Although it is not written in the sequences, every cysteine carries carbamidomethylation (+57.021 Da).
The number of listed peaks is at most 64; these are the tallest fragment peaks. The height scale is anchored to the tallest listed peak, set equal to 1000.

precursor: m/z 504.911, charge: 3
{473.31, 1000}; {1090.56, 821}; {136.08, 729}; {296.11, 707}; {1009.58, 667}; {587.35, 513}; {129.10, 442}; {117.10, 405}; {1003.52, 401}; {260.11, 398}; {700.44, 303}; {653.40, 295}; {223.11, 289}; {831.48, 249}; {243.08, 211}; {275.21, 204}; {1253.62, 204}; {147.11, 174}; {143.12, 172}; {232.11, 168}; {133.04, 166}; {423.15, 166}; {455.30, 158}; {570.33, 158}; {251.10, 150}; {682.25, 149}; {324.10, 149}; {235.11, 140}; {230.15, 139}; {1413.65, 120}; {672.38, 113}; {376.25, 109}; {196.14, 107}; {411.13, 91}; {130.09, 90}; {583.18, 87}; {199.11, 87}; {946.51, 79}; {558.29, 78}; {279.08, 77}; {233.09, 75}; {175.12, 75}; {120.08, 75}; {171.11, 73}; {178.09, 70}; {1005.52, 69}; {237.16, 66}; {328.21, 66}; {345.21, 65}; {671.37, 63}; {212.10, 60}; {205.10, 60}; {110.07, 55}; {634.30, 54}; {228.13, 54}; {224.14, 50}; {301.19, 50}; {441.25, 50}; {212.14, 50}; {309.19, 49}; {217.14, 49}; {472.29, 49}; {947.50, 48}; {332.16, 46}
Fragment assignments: 147.11 [y1] | 275.21 [y2] | 376.25 [y3] | 473.31 [y4] | 237.16 [y4^2+] | 587.35 [y5] | 700.44 [y6] | 831.48 [y7] | 946.51 [y8] | 1003.52 [y9] | 1090.56 [y10] | 1253.62 [y11] | 1413.65 [y12] | 260.11 [b2] | 682.25 [b6] | 129.10 [y1-H2O] | 130.09 [y1-NH3] | 455.30 [y4-H2O] | 570.33 [y5-NH3] | 232.11 [a2] | 171.11 [internal PT-CO] | 199.11 [internal PT] | 212.10 [internal NP] | 212.14 [internal TK-H2O] | 223.11 [internal YS-CO] | 228.13 [internal LN] | 230.15 [internal TK] | 233.09 [internal YS-H2O] | 251.10 [internal YS] | 296.11 [internal CY-CO] | 324.10 [internal CY] | 411.13 [internal CYS] | 423.15 [internal YSGD] | 441.25 [internal NPTK] | 133.04 [imm. C(cam)] | 136.08 [imm. Y]
Matches:
- VCYSGDMLNPTKK 0.99
Calculated mass: 1511.7112 Da | Intensity explained: 73% | Bonds covered: 12 of 12 | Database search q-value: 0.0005 | From protein: Pyruvate carboxylase (SMACR_05967, A0A8S8ZUM7) | Residues: 677-689 | Taxon: Sordaria macrospora | Order taken from the database: none

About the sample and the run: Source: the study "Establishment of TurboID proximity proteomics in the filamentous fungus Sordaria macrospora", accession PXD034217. The biological material was derived from Sordaria macrospora. Sample details: material: mycelium; medium: Sordaria Westergaard's medium with 50 nM biotin and 40 mg/L arginine; time: 4 days growth; treatment: biotin boost 10 µM, 30 min; extract: biotin affinity purification (Strep-Tactin). The proteins had been digested by trypsin. Spectra from Q Exactive HF. Multiply charged fragments may be listed at their singly charged m/z, since the data were charge-deconvoluted.